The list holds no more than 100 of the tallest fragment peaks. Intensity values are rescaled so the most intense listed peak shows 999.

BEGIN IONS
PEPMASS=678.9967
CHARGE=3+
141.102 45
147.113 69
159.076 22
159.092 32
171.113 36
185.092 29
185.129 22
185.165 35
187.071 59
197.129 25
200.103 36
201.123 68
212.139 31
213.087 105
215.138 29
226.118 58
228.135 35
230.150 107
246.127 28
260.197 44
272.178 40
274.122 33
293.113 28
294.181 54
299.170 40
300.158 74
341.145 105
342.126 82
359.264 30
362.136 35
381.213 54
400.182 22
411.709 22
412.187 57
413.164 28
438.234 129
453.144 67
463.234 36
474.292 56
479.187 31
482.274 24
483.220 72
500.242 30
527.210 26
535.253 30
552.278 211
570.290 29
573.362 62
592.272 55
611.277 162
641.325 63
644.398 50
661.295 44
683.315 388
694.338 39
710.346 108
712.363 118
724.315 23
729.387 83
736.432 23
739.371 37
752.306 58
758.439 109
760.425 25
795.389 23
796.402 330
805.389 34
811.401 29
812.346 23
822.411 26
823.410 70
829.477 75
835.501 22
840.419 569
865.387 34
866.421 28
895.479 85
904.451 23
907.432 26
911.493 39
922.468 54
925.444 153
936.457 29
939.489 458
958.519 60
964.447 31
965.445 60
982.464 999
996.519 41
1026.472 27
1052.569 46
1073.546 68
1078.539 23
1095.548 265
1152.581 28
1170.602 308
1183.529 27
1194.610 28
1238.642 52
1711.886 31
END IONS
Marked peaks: [(147.11, "y1"), (159.09, "immonium W"), (260.20, "y2"), (272.18, "a2"), (359.26, "y3"), (463.23, "b3"), (474.29, "y4"), (573.36, "y5"), (592.27, "b4"), (644.40, "y6"), (724.32, "a5"), (752.31, "b5"), (758.44, "y7"), (829.48, "y8"), (865.39, "b6"), (958.52, "y9"), (1073.55, "y10"), (1152.58, "y11-H2O"), (1170.60, "y11")]
Top candidate: IWYEC[Carbamidomethyl]IPDEANAVDVLK
Match confidence: 0.99
Chemical formula: C92H139N21O29S; Precursor error: -4.2 ppm; Explained intensity: 15%; Bonds covered: 14 of 16; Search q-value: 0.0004; Source protein: SUEL-type lectin domain-containing protein (NEMVEDRAFT_v1g232015, A7RMJ7); Protein positions: 256-272; Observed mass: 2033.968 Da; Residues the ladder does not order: I1-Y3

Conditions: The sample was taken from Nematostella vectensis. The peptides result from digestion with trypsin. The spectra were recorded on Q Exactive. The software merged each recognised isotope cluster into one peak at charge 1.